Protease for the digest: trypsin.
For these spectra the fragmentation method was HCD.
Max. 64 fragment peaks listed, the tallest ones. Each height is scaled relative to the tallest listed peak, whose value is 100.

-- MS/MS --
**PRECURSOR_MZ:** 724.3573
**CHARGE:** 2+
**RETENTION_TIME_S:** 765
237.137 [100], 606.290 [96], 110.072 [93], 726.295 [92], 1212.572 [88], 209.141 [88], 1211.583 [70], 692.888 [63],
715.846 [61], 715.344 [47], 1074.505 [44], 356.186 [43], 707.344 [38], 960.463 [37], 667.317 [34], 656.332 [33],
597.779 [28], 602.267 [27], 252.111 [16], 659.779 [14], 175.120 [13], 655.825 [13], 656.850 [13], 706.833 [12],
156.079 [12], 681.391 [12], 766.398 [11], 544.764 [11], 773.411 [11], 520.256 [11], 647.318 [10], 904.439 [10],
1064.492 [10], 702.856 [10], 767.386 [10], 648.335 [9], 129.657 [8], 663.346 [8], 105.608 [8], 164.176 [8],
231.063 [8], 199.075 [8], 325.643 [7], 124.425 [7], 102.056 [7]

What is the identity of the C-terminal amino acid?
R = arginine.

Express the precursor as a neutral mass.
The neutral mass is 1446.700 Da, from (m/z − 1.00728) × 2.

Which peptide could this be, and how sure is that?
HVHNGHVFNGSSR
Reliability: almost certain

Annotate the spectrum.
110.072,immonium H
175.120,y1
209.141,a2
237.137,b2
252.111,int(HN)
325.643,y6-NH3 2+
356.186,b3-H2O
520.256,y5
597.779,y11-NH3 2+
606.290,y11 2+
647.318,y12-NH3 2+
655.825,y12 2+
667.317,y6
715.344,parent-H2O 2+
715.846,parent-NH3 2+
766.398,y7
960.463,y9
1074.505,y10
1211.583,y11

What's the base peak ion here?
It is b2 at m/z 237.137: the first 2 residues (HV), charge 1+.